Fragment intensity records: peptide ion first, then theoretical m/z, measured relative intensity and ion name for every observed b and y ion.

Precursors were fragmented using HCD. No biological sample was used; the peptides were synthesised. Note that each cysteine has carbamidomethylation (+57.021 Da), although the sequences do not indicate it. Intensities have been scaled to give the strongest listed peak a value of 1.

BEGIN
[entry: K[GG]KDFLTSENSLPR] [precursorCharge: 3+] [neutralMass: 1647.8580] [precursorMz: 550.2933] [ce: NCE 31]
peak_mz|Rel. Int.|Annotation
175.1190|0.080|y1
272.1717|0.410|y2
293.6690|0.020|y5^2
317.1714|0.030|b4^2
358.1903|0.010|y6^2
371.2401|0.070|b2
373.7134|0.070|b5^2
385.2558|0.200|y3
424.2372|0.130|b6^2
452.2302|0.040|y8^2
467.7533|0.050|b7^2
472.2878|0.480|y4
486.2671|0.040|b3
532.2745|0.100|b8^2
586.3307|1.000|y5
589.2960|0.040|b9^2
632.8120|0.040|b10^2
633.3355|0.290|b4
715.3734|0.430|y6
746.4196|0.410|b5
802.4053|0.770|y7
847.4672|0.200|b6
903.4531|0.390|y8
934.4993|0.080|b7
1016.5371|0.010|y9
1063.5419|0.050|b8
END

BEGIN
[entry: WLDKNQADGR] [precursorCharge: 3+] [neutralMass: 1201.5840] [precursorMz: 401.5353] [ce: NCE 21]
peak_mz|Rel. Int.|Annotation
232.1404|0.259|y2
300.1707|0.079|b2
347.1674|0.281|y3
393.2007|0.045|b6^2
394.7041|0.124|y7^2
418.2045|0.191|y4
452.2176|0.899|y8^2
508.7596|1.000|y9^2
546.2631|0.056|y5
657.3355|0.045|b5
660.3060|0.135|y6
785.3940|0.045|b6
END

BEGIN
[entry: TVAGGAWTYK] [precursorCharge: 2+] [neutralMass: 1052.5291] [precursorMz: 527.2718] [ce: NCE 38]
peak_mz|Rel. Int.|Annotation
147.1128|0.430|y1
201.1234|0.890|b2
272.1605|0.040|b3
310.1761|0.420|y2
411.2238|0.660|y3
597.3031|0.330|y4
668.3402|0.080|y5
725.3617|0.140|y6
782.3832|0.450|y7
853.4203|1.000|y8
END

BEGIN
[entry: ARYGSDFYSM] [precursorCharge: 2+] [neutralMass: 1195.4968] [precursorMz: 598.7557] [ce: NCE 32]
peak_mz|Rel. Int.|Annotation
150.0583|0.550|y1
228.1455|0.030|b2
237.0903|0.740|y2
325.6483|0.010|b6^2
391.2088|0.020|b3
399.1825|0.040|b7^2
400.1537|0.030|y3
448.2303|0.010|b4
480.7141|0.010|b8^2
524.2302|0.040|b9^2
535.2623|0.020|b5
650.2892|1.000|b6
797.3577|0.930|b7
960.4210|0.610|b8
1047.4530|0.170|b9
END

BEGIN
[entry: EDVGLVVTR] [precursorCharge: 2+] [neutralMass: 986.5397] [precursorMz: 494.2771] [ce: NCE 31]
peak_mz|Rel. Int.|Annotation
175.1190|0.090|y1
245.0768|0.380|b2
276.1666|0.110|y2
344.1452|0.020|b3
375.2350|0.440|y3
401.1667|0.030|b4
474.3035|0.760|y4
514.2507|0.010|b5
587.3875|0.210|y5
644.4090|1.000|y6
743.4774|0.250|y7
858.5043|0.050|y8
END

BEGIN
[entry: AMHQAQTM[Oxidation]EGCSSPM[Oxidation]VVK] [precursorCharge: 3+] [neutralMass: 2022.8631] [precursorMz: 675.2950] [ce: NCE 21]
peak_mz|Rel. Int.|Annotation
147.1128|0.300|y1
246.1812|0.210|y2
295.1725|0.060|y5^2
340.1438|0.070|b3
458.1942|0.380|b8^2
462.2199|0.130|y8^2
468.2024|0.070|b4
490.7306|0.220|y9^2
522.7155|0.550|b9^2
539.2395|0.140|b5
551.2263|0.590|b10^2
555.2519|0.180|y10^2
589.3378|0.530|y5
628.7696|0.220|y11^2
631.2416|0.360|b11^2
667.2980|0.470|b6
676.3698|0.510|y6
679.2935|0.280|y12^2
718.2736|0.140|b13^2
743.3228|0.080|y13^2
763.4019|1.000|y7
768.3458|0.250|b7
840.3177|0.070|b15^2
889.8519|0.240|b16^2
915.3812|0.280|b8
923.4325|0.620|y8
939.3861|0.280|b17^2
980.4540|0.600|y9
1044.4237|0.190|b9
1101.4452|0.130|b10
1109.4966|0.330|y10
END

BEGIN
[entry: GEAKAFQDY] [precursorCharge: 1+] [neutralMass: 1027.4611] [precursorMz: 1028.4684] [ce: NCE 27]
peak_mz|Rel. Int.|Annotation
182.0812|0.067|y1
187.0713|0.083|b2
258.1085|0.167|b3
386.2034|0.283|b4
425.1667|0.150|y3
457.2405|1.000|b5
572.2351|0.050|y4
604.3090|0.783|b6
643.2722|0.033|y5
732.3675|0.433|b7
771.3672|0.300|y6
842.4043|0.383|y7
847.3945|0.967|b8
END

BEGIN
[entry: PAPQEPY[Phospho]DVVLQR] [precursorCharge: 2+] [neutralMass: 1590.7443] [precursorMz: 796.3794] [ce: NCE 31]
peak_mz|Rel. Int.|Annotation
169.0972|0.050|b2
175.1190|0.040|y1
303.1775|0.040|y2
394.2085|0.030|b4
416.2616|0.080|y3
515.3300|0.040|y4
523.2511|0.070|b5
535.2575|0.120|y8^2
614.3984|0.060|y5
663.8081|0.020|y10^2
712.3345|1.000|y11^2
729.4254|0.020|y6
747.8530|0.070|y12^2
972.4550|0.020|y7
1069.5078|0.650|y8
1198.5504|0.070|y9
1423.6617|0.040|y11
END

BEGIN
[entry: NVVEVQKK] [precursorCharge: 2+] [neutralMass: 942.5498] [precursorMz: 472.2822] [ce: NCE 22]
peak_mz|Rel. Int.|Annotation
147.1128|0.030|y1
214.1186|0.470|b2
275.2078|0.020|y2
313.1870|0.090|b3
365.7265|0.130|y6^2
403.2664|0.020|y3
415.2607|0.090|y7^2
442.2296|0.030|b4
502.3347|0.070|y4
541.2980|0.020|b5
631.3774|0.240|y5
669.3566|0.020|b6
730.4457|1.000|y6
END

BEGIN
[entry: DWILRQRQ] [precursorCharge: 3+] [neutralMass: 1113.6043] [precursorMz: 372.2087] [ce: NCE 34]
peak_mz|Rel. Int.|Annotation
147.0764|0.030|y1
294.1722|0.040|y4^2
302.1135|0.060|b2
303.1775|0.030|y2
342.6950|0.010|b5^2
350.7143|0.240|y5^2
407.2563|1.000|y6^2
431.2361|0.060|y3
500.2960|0.090|y7^2
END

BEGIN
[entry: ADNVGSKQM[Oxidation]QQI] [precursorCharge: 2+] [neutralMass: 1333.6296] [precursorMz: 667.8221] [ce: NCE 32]
peak_mz|Rel. Int.|Annotation
132.1019|0.030|y1
187.0713|0.270|b2
260.1605|0.130|y2
301.1143|1.000|b3
400.1827|0.170|b4
457.2041|0.040|b5
474.2162|0.030|b9^2
535.2545|0.090|y4
538.2455|0.040|b10^2
544.2361|0.030|b6
602.2748|0.060|b11^2
672.3311|0.040|b7
791.4080|0.100|y6
800.3897|0.100|b8
878.4400|0.080|y7
935.4615|0.710|y8
947.4251|0.110|b9
1034.5299|0.100|y9
1075.4836|0.110|b10
END